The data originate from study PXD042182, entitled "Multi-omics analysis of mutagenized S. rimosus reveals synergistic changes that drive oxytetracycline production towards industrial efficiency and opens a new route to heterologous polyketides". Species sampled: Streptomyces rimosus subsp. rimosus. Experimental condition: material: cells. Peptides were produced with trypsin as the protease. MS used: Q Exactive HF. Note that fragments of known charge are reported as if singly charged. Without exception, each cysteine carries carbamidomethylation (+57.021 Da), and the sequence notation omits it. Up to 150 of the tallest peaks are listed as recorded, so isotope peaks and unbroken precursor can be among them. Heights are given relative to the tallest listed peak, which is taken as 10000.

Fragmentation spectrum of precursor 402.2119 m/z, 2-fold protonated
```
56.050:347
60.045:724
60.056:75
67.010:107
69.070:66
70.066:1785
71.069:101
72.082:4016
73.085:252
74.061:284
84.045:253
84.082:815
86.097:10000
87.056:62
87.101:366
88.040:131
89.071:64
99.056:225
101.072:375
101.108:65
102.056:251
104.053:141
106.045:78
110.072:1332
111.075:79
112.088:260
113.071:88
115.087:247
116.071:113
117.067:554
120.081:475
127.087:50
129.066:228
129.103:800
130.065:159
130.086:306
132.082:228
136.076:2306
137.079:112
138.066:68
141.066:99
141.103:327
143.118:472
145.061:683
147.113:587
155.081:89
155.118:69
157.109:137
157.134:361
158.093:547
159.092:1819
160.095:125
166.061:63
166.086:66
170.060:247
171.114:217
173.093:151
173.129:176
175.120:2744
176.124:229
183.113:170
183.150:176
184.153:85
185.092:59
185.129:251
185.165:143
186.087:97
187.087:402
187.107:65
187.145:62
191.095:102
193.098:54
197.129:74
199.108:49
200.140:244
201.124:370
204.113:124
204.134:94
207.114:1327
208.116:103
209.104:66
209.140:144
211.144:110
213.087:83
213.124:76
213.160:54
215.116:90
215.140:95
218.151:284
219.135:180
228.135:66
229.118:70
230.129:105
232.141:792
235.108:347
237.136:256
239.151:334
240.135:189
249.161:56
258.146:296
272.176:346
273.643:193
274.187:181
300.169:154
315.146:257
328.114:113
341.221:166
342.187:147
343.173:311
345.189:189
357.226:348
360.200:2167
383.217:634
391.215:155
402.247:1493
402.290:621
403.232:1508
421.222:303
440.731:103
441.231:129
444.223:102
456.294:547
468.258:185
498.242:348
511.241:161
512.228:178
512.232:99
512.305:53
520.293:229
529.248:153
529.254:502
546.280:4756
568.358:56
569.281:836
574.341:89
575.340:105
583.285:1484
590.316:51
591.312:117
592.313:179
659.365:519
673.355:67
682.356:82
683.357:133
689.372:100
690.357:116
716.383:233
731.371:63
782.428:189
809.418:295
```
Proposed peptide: SGLWQGR 0.99
Mods: none | Monoisotopic mass: 802.4086 Da | Intensity explained: 46% | Backbone bonds with an ion: 6 of 6 | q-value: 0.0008 | Source protein: Secreted protein (SRIMR7_38475, A0ABY3ZCP7) | Position in protein: 171-177
Peak annotations: {"60.05": "a1", "84.05": "immonium Q-NH3", "86.10": "immonium L/I", "87.10": "immonium L/I isotope", "101.07": "immonium Q", "112.09": "immonium R-NH3", "117.07": "a2", "143.12": "GL-CO internal", "145.06": "b2", "157.11": "y1-H2O", "158.09": "y1-NH3", "159.09": "immonium W", "160.10": "immonium W isotope", "171.11": "GL internal", "175.12": "y1", "176.12": "y1 isotope", "186.09": "QG internal", "215.12": "y2-NH3", "232.14": "y2", "240.14": "b3-H2O", "258.15": "b3", "272.18": "LW-CO internal", "273.64": "y4 2+", "300.17": "LW internal", "315.15": "WQ internal", "342.19": "y3-H2O", "343.17": "y3-NH3", "360.20": "y3", "444.22": "b4", "529.25": "y4-NH3", "546.28": "y4", "659.37": "y5", "716.38": "y6"}